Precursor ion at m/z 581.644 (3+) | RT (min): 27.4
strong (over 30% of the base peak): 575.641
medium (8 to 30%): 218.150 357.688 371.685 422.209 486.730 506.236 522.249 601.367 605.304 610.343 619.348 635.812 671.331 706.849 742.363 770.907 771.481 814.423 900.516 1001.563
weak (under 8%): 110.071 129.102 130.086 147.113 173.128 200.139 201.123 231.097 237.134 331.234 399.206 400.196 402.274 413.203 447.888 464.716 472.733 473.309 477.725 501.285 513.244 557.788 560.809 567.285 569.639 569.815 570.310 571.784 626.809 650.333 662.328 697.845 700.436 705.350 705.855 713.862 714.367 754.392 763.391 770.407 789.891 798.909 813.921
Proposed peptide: FRSDVHTEAVQAALAK (secure, 99%)
Chemical formula: C76H123N23O24; Calculated monoisotopic mass: 1741.9111 Da; Matched intensity: 83%; Cleavages seen: 12 of 15
Fragment annotation: [(575.641, "precursor-H2O^3"), (506.236, "b4"), (706.849, "b13^2"), (671.331, "b12^2"), (619.348, "y12^2"), (371.685, "b6^2"), (522.249, "b9^2"), (486.730, "b8^2"), (422.209, "b7^2"), (1001.563, "y10"), (605.304, "b5"), (610.343, "y12-H2O^2"), (635.812, "b11^2"), (900.516, "y9"), (218.150, "y2"), (742.363, "b6"), (601.367, "y6"), (700.436, "y7"), (571.784, "b10^2"), (147.113, "y1"), (477.725, "b8-H2O^2"), (763.391, "b14^2"), (110.071, "H immonium"), (697.845, "b13-H2O^2"), (569.815, "y11^2"), (129.102, "y1-H2O"), (237.134, "internal VH"), (201.123, "y2-NH3"), (331.234, "y3"), (714.367, "a6"), (413.203, "b7-H2O^2"), (473.309, "y5"), (662.328, "b12-H2O^2"), (513.244, "b9-H2O^2"), (798.909, "b15^2"), (130.086, "y1-NH3"), (560.809, "y11-H2O^2"), (402.274, "y4"), (231.097, "internal TE"), (501.285, "y10^2"), (754.392, "b14-H2O^2"), (626.809, "b11-H2O^2"), (200.139, "y2-H2O")]

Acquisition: Conditions of this sample: run type: standard. Fragmentation technique: HCD. Sample: chemically synthesised peptides.